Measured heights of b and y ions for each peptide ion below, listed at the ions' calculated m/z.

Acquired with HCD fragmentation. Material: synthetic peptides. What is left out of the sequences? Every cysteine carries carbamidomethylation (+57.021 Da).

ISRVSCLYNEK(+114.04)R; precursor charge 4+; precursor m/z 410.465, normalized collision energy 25
175.119	19	y1
201.123	3	b2
209.132	2	y2(2+)
272.166	2	b5(2+)
273.653	4	y3(2+)
275.140	1	y5(3+)
330.675	10	y4(2+)
352.181	30	b6(2+)
357.224	4	b3
408.723	10	b7(2+)
412.206	19	y5(2+)
417.257	32	y2
456.293	3	b4
468.749	7	y6(2+)
480.246	3	y10(3+)
490.255	74	b8(2+)
509.256	98	y11(3+)
543.325	7	b5
546.299	41	y3
548.764	3	y7(2+)
592.280	5	y8(2+)
611.798	1	b10(2+)
660.342	81	y4
703.356	100	b6
816.440	21	b7
823.406	29	y5
936.490	3	y6
979.503	4	b8

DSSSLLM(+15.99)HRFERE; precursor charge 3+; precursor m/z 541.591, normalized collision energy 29
148.060	3	y1
203.066	24	b2
290.098	1	b3
304.162	2	y2
368.690	2	y5(2+)
377.130	2	b4
437.220	8	y6(2+)
490.214	1	b5
510.738	14	y7(2+)
567.280	48	y8(2+)
580.273	2	y4
623.822	36	y9(2+)
667.338	72	y10(2+)
710.854	100	y11(2+)
736.374	1	y5
754.370	5	y12(2+)

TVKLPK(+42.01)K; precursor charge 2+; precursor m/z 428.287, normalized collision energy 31
147.113	6	y1
201.123	13	b2
270.181	1	b5(2+)
317.218	10	y2
328.229	22	y5(2+)
329.218	2	b3
377.763	5	y6(2+)
414.271	100	y3
442.302	10	b4
527.355	36	y4
655.450	42	y5
709.461	1	b6
754.519	2	y6

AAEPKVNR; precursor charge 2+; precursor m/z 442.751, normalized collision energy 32
143.081	35	b2
175.119	10	y1
258.666	2	y4(2+)
272.124	4	b3
289.162	7	y2
298.674	2	b6(2+)
307.193	54	y5(2+)
388.230	22	y3
407.233	6	y7(2+)
516.325	19	y4
596.340	8	b6
613.378	100	y5
742.421	12	y6
813.458	3	y7